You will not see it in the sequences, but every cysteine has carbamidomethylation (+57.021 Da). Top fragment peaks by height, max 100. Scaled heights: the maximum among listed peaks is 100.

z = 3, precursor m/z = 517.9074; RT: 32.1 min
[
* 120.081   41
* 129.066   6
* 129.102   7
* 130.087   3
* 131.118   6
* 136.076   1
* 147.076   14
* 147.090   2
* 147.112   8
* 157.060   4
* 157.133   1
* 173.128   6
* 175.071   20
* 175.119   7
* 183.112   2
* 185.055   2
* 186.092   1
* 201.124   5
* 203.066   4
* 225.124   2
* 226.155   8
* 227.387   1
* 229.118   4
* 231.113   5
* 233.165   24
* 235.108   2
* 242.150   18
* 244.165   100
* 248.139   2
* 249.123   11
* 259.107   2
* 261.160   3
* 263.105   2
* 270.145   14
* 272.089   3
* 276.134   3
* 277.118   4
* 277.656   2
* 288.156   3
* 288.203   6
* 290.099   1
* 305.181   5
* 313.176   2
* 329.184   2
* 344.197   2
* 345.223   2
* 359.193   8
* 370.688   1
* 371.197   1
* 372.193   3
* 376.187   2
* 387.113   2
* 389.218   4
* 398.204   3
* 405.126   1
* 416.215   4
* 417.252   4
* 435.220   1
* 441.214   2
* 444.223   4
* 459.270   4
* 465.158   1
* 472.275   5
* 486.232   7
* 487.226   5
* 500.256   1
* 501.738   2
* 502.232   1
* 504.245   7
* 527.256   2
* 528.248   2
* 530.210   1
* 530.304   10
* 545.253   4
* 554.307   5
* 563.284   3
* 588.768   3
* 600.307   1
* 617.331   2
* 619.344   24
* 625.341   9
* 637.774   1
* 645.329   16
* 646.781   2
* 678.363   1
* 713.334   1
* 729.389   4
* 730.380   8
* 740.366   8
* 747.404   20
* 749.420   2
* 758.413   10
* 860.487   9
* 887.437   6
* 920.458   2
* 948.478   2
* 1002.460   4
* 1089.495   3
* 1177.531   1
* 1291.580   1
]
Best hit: FIDSSDFDAHEIR
How sure: 99%
Molecular formula: C68H98N18O24
Precursor mass error: +0.2 ppm
Backbone bonds with an ion: 10 of 12
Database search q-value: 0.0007
Protein's organism: Escherichia coli
Matched peaks:
immonium F 120.081
y1 175.119
a2 233.165
b2 261.160
int DSS-H2O 272.089
y4++ 277.656
y2 288.203
int DSS 290.099
y5++ 313.176
y6++ 370.688
b3 376.187
int DSSD 405.126
y7-H2O++ 435.220
y7++ 444.223
int SDFD 465.158
y8++ 501.738
y9++ 545.253
y4 554.307
y10++ 588.768
y5 625.341
y11-NH3++ 637.774
y6 740.366
y7 887.437
y8 1002.460
y9 1089.495

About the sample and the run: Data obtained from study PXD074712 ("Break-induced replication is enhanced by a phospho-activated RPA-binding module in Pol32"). Species listed for the study: Escherichia coli and Saccharomyces cerevisiae. Trx-Pol32 RBM kinase reactions were reduced with TCEP, alkylated with iodoacetamide, desalted, digested with trypsin, cleaned up on C18, with optional TiO2 phosphopeptide enrichment. nanoLC on PepMap Neo C18, Orbitrap Exploris 480 with FAIMS, DDA HCD. Recorded for this sample: material: recombinant Trx-Pol32 RBM (aa 248-264) fusion protein expressed in E. coli; treatment: in vitro kinase reaction with TAP-tagged Rim11. The enzyme used for digestion was trypsin. Instrument = Orbitrap Exploris 480; fragmentation = HCD.